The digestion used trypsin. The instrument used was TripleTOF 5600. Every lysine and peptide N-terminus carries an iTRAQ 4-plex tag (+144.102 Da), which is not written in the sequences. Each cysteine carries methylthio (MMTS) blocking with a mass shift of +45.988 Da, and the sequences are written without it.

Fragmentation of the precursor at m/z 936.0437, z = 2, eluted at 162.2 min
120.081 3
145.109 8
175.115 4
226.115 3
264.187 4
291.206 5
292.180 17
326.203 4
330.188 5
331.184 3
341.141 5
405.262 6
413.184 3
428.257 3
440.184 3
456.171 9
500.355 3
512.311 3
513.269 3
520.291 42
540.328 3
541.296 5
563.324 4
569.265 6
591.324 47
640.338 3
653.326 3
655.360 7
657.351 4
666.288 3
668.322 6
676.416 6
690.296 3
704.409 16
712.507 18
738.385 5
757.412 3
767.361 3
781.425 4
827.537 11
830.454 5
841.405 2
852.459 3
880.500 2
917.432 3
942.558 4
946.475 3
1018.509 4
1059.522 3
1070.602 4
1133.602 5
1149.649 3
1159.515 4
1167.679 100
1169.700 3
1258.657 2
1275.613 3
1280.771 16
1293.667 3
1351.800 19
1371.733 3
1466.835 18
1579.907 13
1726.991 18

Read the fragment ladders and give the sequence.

Precursor m/z = 936.0437, charge = 2+, neutral mass = 1870.073 Da.

y ions in order from the C-terminus, measured from water plus a proton (19.018):
y 500.355: +481.337 = residues left unassigned
y 712.507: +212.152 = a gap that may be L/I + V (this step gives no order)
y 827.537: +115.030 = D
y 942.558: +115.021 = D
y 1070.602: +128.044 = Q
Whole peptide (MH+) minus the last y ion: 800.48 = residues left unassigned

b-ion ladder, read starting at the N-terminus, from a single proton (1.007):
b1 292.180: +291.173 = F with the terminal +144.10
b2 405.262: +113.082 = L/I
b3 520.291: +115.029 = D
b4 591.324: +71.033 = A
b5 704.409: +113.085 = L/I
b 1371.733: +667.324 = residues left unassigned
From the last b ion to the whole peptide (MH+, less water): 481.34 = residues left unassigned

Across the two ladders, b 704.409 to the complement of y 1070.602: 97.08 = P

What the steps support is FLDALPQDD[gap 212.152][gap 481.337]; they leave the rest open. Leu and Ile weigh the same, so both are written L.

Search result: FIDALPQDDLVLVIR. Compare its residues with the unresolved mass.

The gap of 212.152 is LV, calculated 212.152.
The gap of 481.337 is LVIR, calculated 481.338.
The peptide's calculated mass is 1870.069 Da.

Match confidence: 0.99
Fragment annotation: {"120.081": "Imm-F", "145.109": "tag ion", "264.187": "a1+", "292.180": "b1+", "405.262": "b2+", "456.171": "internal-PQDD", "500.355": "y4+", "520.291": "b3+", "591.324": "b4+", "668.322": "internal-PQDDLV", "676.416": "a5+", "704.409": "b5+", "712.507": "y6+", "827.537": "y7+", "942.558": "y8+", "1070.602": "y9+", "1149.649": "y10-H2O+", "1167.679": "y10+", "1280.771": "y11+", "1351.800": "y12+", "1371.733": "b11+", "1466.835": "y13+", "1579.907": "y14+"}